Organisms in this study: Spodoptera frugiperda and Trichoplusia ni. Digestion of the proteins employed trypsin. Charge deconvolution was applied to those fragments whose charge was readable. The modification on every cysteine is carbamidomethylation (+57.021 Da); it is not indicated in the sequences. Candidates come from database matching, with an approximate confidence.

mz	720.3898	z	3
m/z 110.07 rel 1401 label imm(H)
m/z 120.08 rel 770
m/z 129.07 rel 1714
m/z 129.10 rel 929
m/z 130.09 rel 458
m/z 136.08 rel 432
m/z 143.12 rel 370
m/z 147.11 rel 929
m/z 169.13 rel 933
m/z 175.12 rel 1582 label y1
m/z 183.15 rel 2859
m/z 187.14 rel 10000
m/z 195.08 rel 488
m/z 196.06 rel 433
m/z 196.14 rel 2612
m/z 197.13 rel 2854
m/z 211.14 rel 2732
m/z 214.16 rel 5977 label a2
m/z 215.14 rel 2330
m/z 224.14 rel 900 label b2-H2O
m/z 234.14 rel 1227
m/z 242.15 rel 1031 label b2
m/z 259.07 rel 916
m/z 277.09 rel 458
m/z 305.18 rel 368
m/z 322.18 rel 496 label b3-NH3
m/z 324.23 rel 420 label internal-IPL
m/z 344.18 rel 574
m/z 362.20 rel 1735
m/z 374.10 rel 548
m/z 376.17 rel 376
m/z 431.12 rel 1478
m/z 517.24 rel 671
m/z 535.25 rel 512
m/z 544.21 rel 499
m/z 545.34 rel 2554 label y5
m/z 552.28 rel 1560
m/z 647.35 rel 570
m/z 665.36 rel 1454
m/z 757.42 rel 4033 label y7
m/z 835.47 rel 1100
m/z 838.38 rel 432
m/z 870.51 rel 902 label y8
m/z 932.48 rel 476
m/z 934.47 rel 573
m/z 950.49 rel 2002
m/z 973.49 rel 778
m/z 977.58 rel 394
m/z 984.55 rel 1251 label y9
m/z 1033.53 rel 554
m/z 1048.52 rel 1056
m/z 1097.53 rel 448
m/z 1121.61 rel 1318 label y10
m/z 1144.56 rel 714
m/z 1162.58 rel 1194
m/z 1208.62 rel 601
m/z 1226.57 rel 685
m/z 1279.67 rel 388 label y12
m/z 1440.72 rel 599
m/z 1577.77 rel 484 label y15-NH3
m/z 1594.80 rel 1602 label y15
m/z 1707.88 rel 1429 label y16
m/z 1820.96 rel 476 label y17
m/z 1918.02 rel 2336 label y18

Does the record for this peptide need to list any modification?
No, nothing to report.

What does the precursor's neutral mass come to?
By the relation M = (m/z − 1.00728) × 3, M is 2158.148 Da.

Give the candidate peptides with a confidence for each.
QIPLINSNASHNLPDGTLVR (secure)

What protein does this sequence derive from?
Mini-chromosome maintenance complex-binding protein (SFRICE_000891, A0A2H1V9Y4, Spodoptera frugiperda), residues 35 to 54; it is shared, with other genes numbering 1.

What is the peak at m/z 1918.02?
At m/z 1918.02: y18, corresponding to the last 18 residues (PLINSNASHNLPDGTLVR), charge 1+.